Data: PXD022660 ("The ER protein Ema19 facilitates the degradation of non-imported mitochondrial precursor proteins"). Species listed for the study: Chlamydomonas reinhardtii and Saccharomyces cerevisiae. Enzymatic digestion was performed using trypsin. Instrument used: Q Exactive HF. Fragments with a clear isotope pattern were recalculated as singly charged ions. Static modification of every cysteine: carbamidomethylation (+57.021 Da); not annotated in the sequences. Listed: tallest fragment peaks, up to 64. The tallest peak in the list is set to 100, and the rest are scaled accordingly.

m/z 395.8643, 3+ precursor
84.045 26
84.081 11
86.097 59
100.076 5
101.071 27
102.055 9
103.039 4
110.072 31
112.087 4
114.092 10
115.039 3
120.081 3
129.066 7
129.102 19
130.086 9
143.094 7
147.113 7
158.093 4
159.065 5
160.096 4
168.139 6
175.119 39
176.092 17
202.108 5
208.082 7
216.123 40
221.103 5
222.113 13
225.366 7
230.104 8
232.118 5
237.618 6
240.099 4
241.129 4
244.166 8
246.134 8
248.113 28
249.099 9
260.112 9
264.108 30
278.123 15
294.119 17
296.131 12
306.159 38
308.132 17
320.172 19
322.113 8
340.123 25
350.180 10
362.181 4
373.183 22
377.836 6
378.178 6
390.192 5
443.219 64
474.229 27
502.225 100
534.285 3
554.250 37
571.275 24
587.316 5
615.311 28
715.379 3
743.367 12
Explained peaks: {"175.119": "y1 +R", "306.159": "y2 +M", "443.219": "y3 +H", "222.113": "y3^2", "571.275": "y4 +Q", "362.181": "y8^3", "373.183": "b3 +TRD", "502.225": "b4 +E", "615.311": "b5 +I", "743.367": "b6 +Q", "158.093": "y1-17", "554.250": "y4-17", "241.129": "b2-17", "474.229": "a4", "587.316": "a5", "390.192": "precursor-17^3", "84.045": "immonium E-18", "86.097": "immonium L/I", "101.071": "immonium Q", "102.055": "immonium E", "110.072": "immonium H", "112.087": "immonium R-17"}
ID: TRDEIQHMR
Certainty: 0.99
Modified residues: none
Precursor error: -0.8 ppm
Matched intensity: 57%
Bond coverage: 7 of 8
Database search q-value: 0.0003
From protein: Pyruvate dehydrogenase E1 component subunit alpha, mitochondrial (PDA1, P16387)